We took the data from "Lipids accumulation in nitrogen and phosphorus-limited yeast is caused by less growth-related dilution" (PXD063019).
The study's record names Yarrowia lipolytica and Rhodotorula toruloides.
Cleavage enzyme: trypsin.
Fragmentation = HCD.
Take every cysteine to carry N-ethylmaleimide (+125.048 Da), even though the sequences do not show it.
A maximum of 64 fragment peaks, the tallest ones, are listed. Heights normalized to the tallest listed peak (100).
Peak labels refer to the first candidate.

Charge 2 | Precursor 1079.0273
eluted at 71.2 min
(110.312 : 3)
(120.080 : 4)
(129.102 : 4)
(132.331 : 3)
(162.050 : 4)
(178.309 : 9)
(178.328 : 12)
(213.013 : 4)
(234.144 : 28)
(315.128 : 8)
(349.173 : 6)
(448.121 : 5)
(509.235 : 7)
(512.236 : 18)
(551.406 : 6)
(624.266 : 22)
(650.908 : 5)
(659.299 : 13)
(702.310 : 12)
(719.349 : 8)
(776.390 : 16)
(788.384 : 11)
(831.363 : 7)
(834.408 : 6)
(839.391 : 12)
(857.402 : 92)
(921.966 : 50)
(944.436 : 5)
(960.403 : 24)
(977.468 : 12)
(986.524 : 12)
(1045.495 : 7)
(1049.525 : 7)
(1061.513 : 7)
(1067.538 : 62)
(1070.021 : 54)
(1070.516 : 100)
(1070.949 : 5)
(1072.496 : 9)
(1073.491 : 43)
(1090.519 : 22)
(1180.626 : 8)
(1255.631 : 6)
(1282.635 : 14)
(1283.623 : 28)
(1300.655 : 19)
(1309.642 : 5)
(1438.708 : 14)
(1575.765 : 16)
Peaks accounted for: 234.14 = y2 +SK; 349.17 = y3 +D; 512.24 = y4 +Y; 659.30 = y5 +F; 857.40 = y7 +PT; 1067.54 = y9 +PI; 1180.63 = y10 +I; 1309.64 = y11 +E; 1438.71 = y12 +E; 1575.77 = y13 +H; 788.38 = y13++; 921.97 = y16++ +PGL; 315.13 = b3 +QGE; 719.35 = b7; 1090.52 = b10 +EEI; 1300.66 = b12 +PI; 129.10 = y1-H2O; 839.39 = y7-H2O; 1049.53 = y9-H2O; 977.47 = y17-H2O++; 702.31 = b7-NH3; 831.36 = b8-NH3; 960.40 = b9-NH3; 1072.50 = b10-H2O; 1073.49 = b10-NH3; 1282.64 = b12-H2O; 1283.62 = b12-NH3; 1070.02 = precursor-H2O++; 1070.52 = precursor-NH3++; 509.24 = internal LHEE; 624.27 = internal PTFYD; 120.08 = Imm-F
Proposed sequence: QGEPGLHEEIPIPTFYDSK
Est. probability: 99%
Formula: C98H145N23O32
Monoisotopic mass: 2156.0426 Da
Precursor mass error: -1.2 ppm
Share of listed intensity explained: 86%
Bond coverage: 11 of 18
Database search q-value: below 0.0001
Measured neutral mass: 2156.040 Da
Peptide ends: one end was not made by the enzyme